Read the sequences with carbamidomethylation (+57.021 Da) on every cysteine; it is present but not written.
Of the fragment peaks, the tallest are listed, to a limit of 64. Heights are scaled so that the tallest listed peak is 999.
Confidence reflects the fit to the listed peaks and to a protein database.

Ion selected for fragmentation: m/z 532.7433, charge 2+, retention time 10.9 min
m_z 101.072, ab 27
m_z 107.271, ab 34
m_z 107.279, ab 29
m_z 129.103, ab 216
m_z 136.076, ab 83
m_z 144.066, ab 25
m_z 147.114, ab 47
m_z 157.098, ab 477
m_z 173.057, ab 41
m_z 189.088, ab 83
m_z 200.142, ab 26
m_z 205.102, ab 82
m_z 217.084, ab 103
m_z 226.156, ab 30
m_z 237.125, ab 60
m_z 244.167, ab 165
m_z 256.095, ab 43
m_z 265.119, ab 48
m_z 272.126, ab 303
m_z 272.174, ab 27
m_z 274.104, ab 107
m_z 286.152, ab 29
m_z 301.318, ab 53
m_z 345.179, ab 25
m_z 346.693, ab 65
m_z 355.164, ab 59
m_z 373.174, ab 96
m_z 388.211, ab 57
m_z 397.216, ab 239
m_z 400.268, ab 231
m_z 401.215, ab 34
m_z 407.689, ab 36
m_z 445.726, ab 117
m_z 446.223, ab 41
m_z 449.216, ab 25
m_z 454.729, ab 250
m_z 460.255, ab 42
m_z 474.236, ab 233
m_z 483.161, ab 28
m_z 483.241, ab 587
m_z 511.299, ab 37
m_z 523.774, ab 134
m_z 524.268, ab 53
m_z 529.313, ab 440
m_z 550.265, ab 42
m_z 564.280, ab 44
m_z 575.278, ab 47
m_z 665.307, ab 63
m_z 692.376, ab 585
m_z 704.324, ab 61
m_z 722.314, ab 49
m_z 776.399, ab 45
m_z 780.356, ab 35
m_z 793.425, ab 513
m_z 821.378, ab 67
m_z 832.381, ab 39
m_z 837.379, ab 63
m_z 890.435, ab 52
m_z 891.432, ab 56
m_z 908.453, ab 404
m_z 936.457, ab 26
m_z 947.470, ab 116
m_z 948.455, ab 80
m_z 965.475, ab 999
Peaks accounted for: immonium Q = 101.072, a2 = 205.102, y2 = 272.174, y7-H2O²⁺ = 407.689, y4 = 460.255, y5 = 575.278, y6 = 704.324, y7 = 832.381
Leading candidate: TMQEN[Deamidated]STPR
Estimated probability: 45%

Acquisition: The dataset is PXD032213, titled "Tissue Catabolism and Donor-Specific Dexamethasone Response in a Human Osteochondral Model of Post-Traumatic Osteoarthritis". Species: Homo sapiens. Sample conditions: material: explant culture medium; clinical group: normal (Collins grade 0-1); treatment: mechanical injury + TNF-alpha/IL-6/sIL-6R; dose: 60% strain impact; 25 ng/mL TNF-alpha + 50 ng/mL IL-6 + 250 ng/mL sIL-6R; time: pooled medium days 3-21; medium: low-glucose phenol red-free DMEM. Protease: trypsin. Peptides were fragmented with HCD and the spectra were recorded on Q Exactive HF-X.